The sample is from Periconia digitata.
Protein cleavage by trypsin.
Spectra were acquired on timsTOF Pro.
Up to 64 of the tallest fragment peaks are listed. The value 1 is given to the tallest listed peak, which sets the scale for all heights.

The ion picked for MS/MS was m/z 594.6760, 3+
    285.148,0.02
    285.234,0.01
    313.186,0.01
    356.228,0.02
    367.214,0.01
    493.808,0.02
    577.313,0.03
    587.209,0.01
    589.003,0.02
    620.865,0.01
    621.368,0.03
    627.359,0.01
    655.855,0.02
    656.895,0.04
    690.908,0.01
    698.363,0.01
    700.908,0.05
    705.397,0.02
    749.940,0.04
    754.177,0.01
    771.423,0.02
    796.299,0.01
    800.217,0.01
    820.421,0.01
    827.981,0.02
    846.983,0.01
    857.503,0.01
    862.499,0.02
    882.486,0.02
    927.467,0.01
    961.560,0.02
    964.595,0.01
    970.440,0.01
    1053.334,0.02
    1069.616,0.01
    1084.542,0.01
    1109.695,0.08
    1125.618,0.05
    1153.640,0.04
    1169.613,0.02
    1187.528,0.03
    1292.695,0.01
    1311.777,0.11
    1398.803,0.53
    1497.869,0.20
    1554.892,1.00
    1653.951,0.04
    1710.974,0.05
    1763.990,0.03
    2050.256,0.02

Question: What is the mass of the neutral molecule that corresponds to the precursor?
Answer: With 1.00728 as the proton mass, (m/z − 1.00728) × 3 = 1781.006 Da.

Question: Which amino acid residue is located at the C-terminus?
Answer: Lysine, symbol K.

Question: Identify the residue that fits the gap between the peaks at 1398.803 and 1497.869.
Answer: With a residue mass of 99.068, valine (V) matches the gap of 99.066.

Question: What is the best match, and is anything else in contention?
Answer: AGVGVSAMGVLRPDLIVK [99%]

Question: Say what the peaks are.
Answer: 285.15 = b4, 313.19 = int GVGV, 589.00 = prec-17^3+, 620.87 = y11^2+, 655.86 = b14^2+, 690.91 = y13-18^2+, 846.98 = y17-18^2+, 1109.70 = y10, 1311.78 = y12, 1398.80 = y13, 1497.87 = y14, 1554.89 = y15, 1653.95 = y16, 1710.97 = y17

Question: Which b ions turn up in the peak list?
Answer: b4 and b14.

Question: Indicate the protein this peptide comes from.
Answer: V-type proton ATPase proteolipid subunit (PDIGIT_LOCUS5733, A0A9W4XIB8), residues 37 to 54.

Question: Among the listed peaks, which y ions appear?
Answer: y10, y11, y12, y13, y14, y15, y16 and y17.